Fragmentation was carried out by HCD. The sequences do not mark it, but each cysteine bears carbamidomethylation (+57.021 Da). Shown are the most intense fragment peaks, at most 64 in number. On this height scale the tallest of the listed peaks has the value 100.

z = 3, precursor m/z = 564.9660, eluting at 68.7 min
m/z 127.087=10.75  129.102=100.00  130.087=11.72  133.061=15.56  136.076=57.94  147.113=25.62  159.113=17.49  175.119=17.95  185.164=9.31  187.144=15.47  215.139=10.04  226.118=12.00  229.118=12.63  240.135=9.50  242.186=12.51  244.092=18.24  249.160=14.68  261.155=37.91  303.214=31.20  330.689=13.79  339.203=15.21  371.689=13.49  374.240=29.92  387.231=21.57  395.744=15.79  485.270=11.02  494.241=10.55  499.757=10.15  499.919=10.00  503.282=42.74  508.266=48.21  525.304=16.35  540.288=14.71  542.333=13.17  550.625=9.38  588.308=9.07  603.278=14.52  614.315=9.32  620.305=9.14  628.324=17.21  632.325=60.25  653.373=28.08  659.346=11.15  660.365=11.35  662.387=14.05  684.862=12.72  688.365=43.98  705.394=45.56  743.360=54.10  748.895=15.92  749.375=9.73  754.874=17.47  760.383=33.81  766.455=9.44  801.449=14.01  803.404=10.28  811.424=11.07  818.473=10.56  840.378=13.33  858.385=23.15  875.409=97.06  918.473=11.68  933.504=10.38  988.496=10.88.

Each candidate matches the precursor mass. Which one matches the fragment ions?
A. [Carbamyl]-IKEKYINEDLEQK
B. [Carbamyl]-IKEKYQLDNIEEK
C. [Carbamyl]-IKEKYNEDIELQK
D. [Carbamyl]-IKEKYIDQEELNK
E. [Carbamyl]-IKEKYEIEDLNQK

D - [Carbamyl]-IKEKYIDQEELNK. Matches (b and y ions) = 7 for A, 6 for B, 4 for C, 12 for D and 4 for E.

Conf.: 0.90
Competing matches: IKEK[Carbamyl]YIDQEELNK, probability 0.05
Fragment matches (top candidate):
129.102 a1
130.087 y1-NH3
136.076 immonium Y
147.113 y1
229.118 internal-ID
244.092 internal-DQ
261.155 y2
371.689 y6-H2O++
374.240 y3
485.270 y4-H2O
503.282 y4
525.304 b4-NH3
542.333 b4
614.315 y5-H2O
632.325 y5
688.365 b5-NH3
705.394 b5
743.360 y6-NH3
760.383 y6
801.449 b6-NH3
818.473 b6
858.385 y7-NH3
875.409 y7
933.504 b7
988.496 y8